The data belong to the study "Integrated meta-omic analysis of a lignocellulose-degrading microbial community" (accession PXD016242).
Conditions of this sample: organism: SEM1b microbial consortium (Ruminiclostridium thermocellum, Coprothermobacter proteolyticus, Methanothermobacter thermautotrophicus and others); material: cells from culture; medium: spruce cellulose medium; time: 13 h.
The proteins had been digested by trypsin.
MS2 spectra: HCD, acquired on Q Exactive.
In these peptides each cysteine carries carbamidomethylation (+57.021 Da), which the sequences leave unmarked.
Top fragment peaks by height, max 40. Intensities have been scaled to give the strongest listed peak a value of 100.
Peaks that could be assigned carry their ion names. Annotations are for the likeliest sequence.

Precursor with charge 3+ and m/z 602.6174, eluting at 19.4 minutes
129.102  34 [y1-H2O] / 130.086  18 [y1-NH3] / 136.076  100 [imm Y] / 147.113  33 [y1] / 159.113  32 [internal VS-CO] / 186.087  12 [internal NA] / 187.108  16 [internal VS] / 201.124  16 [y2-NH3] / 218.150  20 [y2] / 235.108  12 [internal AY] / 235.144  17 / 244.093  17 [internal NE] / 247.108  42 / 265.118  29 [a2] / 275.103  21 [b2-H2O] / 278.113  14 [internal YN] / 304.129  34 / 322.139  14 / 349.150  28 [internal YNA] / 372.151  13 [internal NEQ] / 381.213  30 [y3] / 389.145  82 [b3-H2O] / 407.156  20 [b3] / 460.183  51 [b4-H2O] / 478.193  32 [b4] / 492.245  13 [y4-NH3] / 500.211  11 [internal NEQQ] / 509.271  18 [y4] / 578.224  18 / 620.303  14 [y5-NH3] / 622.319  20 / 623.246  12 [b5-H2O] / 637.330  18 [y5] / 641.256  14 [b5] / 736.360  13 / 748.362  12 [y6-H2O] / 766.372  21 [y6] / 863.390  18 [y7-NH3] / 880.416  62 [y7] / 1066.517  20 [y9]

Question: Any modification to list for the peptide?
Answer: No.

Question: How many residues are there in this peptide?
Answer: A total of 15 residues.

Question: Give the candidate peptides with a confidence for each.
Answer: EYNAYVSVNEQQYAK
How sure: 0.99

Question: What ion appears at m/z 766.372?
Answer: The peak at m/z 766.372 is assigned to y6, which represents the last 6 residues (EQQYAK), charge 1+.